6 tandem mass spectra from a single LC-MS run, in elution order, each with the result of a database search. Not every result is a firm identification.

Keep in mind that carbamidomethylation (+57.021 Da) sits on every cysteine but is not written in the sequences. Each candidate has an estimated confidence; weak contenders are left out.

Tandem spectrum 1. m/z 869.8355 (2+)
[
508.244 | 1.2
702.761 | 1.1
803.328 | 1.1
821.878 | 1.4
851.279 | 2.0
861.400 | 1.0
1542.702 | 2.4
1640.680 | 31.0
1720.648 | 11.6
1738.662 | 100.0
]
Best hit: ERAS(ph)REESWES(ph)GR
Confidence: very low, 20%
Lower-ranked matches: ERAS(ph)REES(ph)WESGR [very low, 20%]; ERASREES(ph)WES(ph)GR [very low, 20%]
Positional isomers that this scan does not fully resolve.
Ions assigned for the leading candidate:
  1738.662 prec

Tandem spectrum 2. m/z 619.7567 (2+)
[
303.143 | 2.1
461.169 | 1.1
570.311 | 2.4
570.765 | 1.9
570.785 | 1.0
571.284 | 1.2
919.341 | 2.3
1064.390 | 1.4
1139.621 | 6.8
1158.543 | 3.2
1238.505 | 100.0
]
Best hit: YRPSMEGY(ph)R
Confidence: low, 60%
Lower-ranked matches: YRPS(ph)MEGYR [very low, 30%]
Positional isomers that this scan does not fully resolve.
Ions assigned for the leading candidate:
  303.143 b2-17
  570.765 prec-98^2
  919.341 y7
  1064.390 b8
  1238.505 prec

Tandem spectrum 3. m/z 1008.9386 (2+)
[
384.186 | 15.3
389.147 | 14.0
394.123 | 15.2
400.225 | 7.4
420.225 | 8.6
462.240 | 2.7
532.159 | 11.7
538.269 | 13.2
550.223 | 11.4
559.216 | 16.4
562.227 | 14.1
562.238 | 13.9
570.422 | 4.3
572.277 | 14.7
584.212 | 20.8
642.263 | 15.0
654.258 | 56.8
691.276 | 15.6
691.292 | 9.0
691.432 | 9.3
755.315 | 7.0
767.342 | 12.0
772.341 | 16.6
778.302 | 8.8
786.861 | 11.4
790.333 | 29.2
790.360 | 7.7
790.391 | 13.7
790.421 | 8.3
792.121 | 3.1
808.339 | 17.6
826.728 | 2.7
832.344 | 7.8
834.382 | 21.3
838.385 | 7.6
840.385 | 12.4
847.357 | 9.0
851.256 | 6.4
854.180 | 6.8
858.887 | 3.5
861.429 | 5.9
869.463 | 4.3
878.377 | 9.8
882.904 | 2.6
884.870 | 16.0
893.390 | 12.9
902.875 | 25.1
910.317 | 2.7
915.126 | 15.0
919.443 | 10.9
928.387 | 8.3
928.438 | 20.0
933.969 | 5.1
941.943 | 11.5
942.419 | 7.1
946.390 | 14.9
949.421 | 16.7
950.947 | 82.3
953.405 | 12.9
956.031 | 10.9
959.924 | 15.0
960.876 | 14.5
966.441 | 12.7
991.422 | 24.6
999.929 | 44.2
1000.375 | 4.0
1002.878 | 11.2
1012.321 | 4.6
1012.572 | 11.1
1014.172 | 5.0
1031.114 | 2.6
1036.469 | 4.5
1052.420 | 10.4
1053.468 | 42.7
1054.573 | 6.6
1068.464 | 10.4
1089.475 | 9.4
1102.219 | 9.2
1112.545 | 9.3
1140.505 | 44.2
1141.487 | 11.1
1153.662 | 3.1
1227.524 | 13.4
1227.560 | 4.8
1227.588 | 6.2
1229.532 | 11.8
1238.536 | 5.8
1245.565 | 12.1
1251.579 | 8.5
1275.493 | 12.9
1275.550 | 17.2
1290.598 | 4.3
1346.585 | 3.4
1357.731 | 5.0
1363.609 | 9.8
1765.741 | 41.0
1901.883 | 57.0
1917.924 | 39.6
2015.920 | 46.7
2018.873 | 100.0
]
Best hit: NVSTCEVSSSQAISS(ph)PQR
Confidence: high, 90%
Lower-ranked matches: NVSTCEVSSSQAIS(ph)SPQR [very low, 10%]
Positional isomers that this scan does not fully resolve.
Ions assigned for the leading candidate:
  384.186 b4-18
  389.147 internal-CEV
  400.225 y3
  562.227 b5
  562.238 y10-17^2
  654.258 y5
  691.276 b6
  767.342 y6
  772.341 b7-18
  790.333 b7
  808.339 y14^2
  838.385 y7
  893.390 y16-18^2
  946.390 b9-18
  949.421 y8-17
  966.441 y8
  999.929 prec-18^2
  1053.468 y9
  1140.505 y10
  1227.524 y11
  1346.585 b13-17
  1363.609 b13

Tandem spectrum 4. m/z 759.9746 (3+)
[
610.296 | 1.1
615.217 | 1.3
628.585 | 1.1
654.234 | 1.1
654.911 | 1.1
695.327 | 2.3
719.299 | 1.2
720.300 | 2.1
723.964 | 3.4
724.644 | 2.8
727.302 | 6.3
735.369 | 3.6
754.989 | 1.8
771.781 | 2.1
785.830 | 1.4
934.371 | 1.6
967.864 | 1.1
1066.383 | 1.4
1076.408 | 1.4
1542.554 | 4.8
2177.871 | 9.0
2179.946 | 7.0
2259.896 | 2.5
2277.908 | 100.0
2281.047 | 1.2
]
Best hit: KSEAGHAS(ph)S(ph)PDSEVTSLCQK
Confidence: very low, 20%
Lower-ranked matches: KSEAGHASS(ph)PDS(ph)EVTSLCQK [very low, 20%]; KSEAGHAS(ph)SPDS(ph)EVTSLCQK [very low, 10%]
Positional isomers that this scan does not fully resolve.
Ions assigned for the leading candidate:
  610.296 b6
  727.302 prec-98^3
  771.781 b14^2
  785.830 y14-98^2
  1542.554 b14
  2277.908 prec

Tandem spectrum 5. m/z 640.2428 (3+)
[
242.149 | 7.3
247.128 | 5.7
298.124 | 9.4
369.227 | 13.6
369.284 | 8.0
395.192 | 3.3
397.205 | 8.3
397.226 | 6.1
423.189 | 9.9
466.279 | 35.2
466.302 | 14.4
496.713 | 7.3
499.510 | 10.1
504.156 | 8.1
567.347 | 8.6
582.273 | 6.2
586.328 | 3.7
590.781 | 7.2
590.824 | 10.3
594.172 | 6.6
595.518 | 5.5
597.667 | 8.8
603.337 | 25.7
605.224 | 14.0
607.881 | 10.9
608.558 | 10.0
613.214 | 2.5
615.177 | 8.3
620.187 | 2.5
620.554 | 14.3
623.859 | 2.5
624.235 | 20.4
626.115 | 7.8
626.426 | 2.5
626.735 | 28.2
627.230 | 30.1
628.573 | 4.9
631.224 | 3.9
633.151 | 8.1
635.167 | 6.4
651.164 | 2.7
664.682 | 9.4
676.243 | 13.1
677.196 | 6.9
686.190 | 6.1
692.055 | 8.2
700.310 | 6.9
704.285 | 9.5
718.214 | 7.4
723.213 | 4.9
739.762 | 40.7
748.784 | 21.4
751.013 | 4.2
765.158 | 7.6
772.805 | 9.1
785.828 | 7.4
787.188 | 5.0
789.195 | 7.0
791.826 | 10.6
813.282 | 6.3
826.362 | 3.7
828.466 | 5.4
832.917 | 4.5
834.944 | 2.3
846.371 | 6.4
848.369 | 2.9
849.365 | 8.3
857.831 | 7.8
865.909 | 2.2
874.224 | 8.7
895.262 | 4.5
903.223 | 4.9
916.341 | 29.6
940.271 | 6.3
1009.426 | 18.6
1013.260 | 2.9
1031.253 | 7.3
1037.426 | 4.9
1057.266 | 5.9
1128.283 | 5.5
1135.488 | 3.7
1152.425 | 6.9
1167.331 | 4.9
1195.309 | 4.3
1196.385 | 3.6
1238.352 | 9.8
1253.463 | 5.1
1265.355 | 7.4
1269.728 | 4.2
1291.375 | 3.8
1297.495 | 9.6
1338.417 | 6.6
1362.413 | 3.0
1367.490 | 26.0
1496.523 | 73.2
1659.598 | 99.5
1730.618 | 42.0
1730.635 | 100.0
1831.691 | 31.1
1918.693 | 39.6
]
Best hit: STAYEDY(ph)YY(ph)HPPPR
Confidence: high, 85%
Lower-ranked matches: STAYEDY(ph)Y(ph)YHPPPR [very low, 5%]; STAYEDYY(ph)Y(ph)HPPPR [very low, 5%]
Positional isomers that this scan does not fully resolve.
Ions assigned for the leading candidate:
  369.227 y3
  395.192 a4
  423.189 b4
  466.279 y4
  496.713 y7-17^2
  603.337 y5
  626.735 y8^2
  718.214 b10-18^2
  739.762 y10-18^2
  765.158 internal-DY(ph)YY(ph)
  787.188 internal-Y(ph)YY(ph)H
  846.371 y6
  916.341 y13^2
  1009.426 y7
  1367.490 y9
  1496.523 y10
  1659.598 y11
  1730.635 y12
  1831.691 y13

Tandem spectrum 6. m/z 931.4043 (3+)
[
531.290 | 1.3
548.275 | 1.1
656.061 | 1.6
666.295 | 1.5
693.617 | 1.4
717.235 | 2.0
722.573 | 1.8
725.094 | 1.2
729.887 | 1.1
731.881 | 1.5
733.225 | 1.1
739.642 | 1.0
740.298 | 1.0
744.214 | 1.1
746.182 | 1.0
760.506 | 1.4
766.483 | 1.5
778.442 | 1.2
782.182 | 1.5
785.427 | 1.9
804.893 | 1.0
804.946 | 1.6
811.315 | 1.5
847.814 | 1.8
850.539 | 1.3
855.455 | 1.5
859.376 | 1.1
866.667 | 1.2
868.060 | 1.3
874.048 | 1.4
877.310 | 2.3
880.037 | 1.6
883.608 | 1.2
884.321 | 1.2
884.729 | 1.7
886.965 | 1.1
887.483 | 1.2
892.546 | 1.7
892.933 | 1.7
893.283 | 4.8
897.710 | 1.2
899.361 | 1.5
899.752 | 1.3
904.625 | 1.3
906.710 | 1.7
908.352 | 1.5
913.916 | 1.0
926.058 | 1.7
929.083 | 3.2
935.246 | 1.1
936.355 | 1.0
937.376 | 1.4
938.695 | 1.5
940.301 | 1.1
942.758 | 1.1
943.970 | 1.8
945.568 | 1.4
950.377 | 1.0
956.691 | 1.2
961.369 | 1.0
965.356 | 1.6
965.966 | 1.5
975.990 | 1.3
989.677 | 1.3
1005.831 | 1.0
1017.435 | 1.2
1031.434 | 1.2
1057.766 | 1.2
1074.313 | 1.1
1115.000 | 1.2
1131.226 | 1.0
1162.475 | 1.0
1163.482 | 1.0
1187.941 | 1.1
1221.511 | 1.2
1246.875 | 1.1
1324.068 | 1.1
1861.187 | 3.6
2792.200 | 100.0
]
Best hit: GPSLNPVLDYDHGSRSQESGY(ph)YDR
Confidence: very low, 20%
Lower-ranked matches: GPSLNPVLDYDHGSRSQESGYY(ph)DR [very low, 15%]; GPSLNPVLDYDHGSRS(ph)QESGYYDR [very low, 10%]; GPSLNPVLDYDHGSRSQES(ph)GYYDR [very low, 5%]
Positional isomers that this scan does not fully resolve.
Ions assigned for the leading candidate:
  548.275 b6-18
  778.442 b8
  804.893 b15^2
  811.315 y13^2
  880.037 y22^3
  950.377 y15^2
  1162.475 y19^2

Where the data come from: Taxon: Homo sapiens. The sample: strain: HEK293T; material: cell lysate; extract: TiO2 phosphopeptide enrichment. Proteolysis was carried out with trypsin.